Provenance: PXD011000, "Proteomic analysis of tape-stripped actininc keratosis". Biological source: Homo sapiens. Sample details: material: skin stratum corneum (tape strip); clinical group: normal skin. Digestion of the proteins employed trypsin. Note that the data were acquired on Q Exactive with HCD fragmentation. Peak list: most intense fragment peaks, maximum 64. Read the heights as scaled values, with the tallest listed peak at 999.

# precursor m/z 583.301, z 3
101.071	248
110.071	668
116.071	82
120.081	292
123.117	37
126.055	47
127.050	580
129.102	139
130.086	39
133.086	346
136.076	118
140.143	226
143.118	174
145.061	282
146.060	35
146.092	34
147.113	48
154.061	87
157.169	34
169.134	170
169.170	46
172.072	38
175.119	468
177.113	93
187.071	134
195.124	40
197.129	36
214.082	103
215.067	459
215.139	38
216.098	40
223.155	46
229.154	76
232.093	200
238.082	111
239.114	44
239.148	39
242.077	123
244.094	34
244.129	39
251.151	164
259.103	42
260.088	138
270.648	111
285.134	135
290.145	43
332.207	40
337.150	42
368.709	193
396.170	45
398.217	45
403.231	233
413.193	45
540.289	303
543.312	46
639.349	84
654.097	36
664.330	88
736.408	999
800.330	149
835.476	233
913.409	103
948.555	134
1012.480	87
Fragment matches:
| m/z | ion |
|---|---|
| 175.12 | y1 +R |
| 290.15 | y2 +D |
| 403.23 | y3 +L |
| 540.29 | y4 +H |
| 270.65 | y4++ |
| 639.35 | y5 +V |
| 736.41 | y6 +P |
| 368.71 | y6++ |
| 835.48 | y7 +V |
| 948.56 | y8 +L |
| 543.31 | y9++ +H |
| 260.09 | b2 +(cam)-DS |
| 800.33 | b6 |
| 913.41 | b7 +L |
| 1012.48 | b8 +V |
| 242.08 | b2-H2O |
| 664.33 | b11-H2O++ |
| 145.06 | a1 |
| 232.09 | a2 |
| 169.13 | VP-CO internal |
| 197.13 | VP internal |
| 216.10 | SQ internal |
| 223.16 | HL-CO internal |
| 251.15 | HL internal |
| 285.13 | FH internal |
| 398.22 | FHL internal |
| 413.19 | QFH internal |
| 101.07 | Imm-Q |
| 110.07 | Imm-H |
| 120.08 | Imm-F |
Match: (cam)-DSQQFHLVPVHLDR
ID confidence: moderate
Observed mass: 1746.881 Da